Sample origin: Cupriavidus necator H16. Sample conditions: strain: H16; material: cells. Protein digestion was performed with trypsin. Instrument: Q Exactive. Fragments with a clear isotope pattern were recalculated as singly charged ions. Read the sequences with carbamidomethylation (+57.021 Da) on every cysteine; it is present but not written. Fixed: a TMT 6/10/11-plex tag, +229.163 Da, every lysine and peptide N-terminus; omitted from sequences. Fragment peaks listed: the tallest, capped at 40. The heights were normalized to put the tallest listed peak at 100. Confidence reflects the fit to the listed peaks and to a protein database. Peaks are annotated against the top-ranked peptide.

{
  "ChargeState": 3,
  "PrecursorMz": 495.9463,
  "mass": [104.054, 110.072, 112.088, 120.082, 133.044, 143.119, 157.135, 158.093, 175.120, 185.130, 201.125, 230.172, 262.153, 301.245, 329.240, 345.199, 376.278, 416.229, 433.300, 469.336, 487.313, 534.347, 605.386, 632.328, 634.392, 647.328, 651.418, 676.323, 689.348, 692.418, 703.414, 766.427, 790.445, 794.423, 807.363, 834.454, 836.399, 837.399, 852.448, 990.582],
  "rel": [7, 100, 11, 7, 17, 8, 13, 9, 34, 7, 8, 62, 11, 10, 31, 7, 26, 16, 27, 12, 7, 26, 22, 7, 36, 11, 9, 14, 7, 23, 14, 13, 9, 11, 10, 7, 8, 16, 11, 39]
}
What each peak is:
y1 +K	376.278
y2 +G	433.300
y3 +T	534.347
y4 +A	605.386
y5 +S	692.418
y6 +C	852.448
b1 +V	329.240
b4 +PAH	634.392
b5 +C	794.423
a1	301.245
a3	469.336
a5	766.427
imm(H)	110.072
imm(C(cam))	133.044
whole tag	230.172
Putative IDs:
#1 VPAHCSATGK, secure, 99%
Modifications: only the fixed ones
Precursor mass error: -0.3 ppm
Cleavages seen: 7 of 9
Precursor neutral mass: 1484.817 Da